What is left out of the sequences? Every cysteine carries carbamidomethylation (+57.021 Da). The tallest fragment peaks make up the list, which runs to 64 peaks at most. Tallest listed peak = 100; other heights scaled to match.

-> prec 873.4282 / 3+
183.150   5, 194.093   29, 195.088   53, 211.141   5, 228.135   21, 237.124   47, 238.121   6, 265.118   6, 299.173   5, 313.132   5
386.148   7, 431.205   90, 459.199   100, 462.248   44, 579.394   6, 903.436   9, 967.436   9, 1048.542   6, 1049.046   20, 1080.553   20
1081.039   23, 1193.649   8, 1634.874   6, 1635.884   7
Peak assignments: {"462.248": "y(3) +WTR", "967.436": "y(8)", "1080.553": "y(19)^2", "265.118": "b(2) +TY", "459.199": "b(4) +GH", "903.436": "y(8)-CH4SO", "1048.542": "y(19)-CH4SO^2", "237.124": "a(2)", "431.205": "a(4)", "195.088": "int(GH)"}
Best match: TYGHPIVLRPVSSEDAM[Oxidation]TADWTR 60%
Measured neutral mass: 2617.263 Da

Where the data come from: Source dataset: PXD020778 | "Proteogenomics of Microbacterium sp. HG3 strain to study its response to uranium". The sample originates from Microbacterium sp. Conditions of this sample: strain: HG3. The protein sample was treated with trypsin for digestion. Instrument: Q Exactive HF.